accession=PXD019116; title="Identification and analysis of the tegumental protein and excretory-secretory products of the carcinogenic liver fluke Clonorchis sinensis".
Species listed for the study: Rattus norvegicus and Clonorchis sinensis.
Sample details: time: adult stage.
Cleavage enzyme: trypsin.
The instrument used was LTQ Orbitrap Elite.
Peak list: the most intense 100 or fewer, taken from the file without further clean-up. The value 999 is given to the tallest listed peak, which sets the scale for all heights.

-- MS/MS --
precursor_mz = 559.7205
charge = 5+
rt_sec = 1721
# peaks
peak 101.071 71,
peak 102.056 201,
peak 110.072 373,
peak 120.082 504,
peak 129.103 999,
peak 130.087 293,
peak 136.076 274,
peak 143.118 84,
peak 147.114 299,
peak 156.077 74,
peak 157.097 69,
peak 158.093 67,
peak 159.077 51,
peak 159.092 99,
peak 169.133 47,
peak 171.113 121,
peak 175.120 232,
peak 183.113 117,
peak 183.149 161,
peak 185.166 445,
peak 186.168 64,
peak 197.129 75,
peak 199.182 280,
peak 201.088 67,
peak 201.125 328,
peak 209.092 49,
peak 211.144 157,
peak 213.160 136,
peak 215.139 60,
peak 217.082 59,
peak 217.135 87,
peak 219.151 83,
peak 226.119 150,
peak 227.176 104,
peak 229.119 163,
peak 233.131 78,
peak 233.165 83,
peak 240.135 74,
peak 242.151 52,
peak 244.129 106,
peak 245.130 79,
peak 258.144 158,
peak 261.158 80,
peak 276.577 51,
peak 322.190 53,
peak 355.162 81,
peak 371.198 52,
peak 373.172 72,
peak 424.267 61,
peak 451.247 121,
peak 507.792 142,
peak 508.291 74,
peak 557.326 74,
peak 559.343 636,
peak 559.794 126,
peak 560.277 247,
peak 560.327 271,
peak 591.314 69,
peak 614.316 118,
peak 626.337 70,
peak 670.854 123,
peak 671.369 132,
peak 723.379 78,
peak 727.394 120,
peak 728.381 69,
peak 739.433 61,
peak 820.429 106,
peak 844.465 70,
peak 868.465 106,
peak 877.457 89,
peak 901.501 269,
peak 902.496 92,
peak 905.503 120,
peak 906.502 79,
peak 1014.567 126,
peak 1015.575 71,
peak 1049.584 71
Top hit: LLDKEQLQKEDLVEVLGPRPFAEK
P(correct): 90%
Alternative assignments: -
PTMs: none | Molecular formula: C126H208N32O39 | Theoretical neutral mass: 2793.5276 Da | Intensity explained: 41% | Backbone bonds with an ion: 10 of 23 | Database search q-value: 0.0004 | Order not fixed by the main ion series: D3-Q6, L7-D11, V13-E14, P18-R19, P20-E23
Peak assignments: 101.071 (Imm-Q); 102.056 (Imm-E); 120.082 (Imm-F); 129.103 (y(1)-H2O); 130.087 (y(1)-NH3); 147.114 (y(1)); 199.182 (a(2)); 227.176 (b(2)); 258.144 (y(2)-H2O); 355.162 (int DKE-H2O); 373.172 (int DKE); 424.267 (int LGPR); 451.247 (y(8)²⁺); 507.792 (y(9)²⁺); 508.291 (y(9)²⁺ isotope); 557.326 (y(10)²⁺); 591.314 (y(5)); 670.854 (b(11)²⁺); 671.369 (y(12)²⁺); 727.394 (b(6)); 844.465 (y(7)); 901.501 (y(8)); 905.503 (y(16)-NH3²⁺); 1014.567 (y(9)); 1015.575 (y(9) isotope)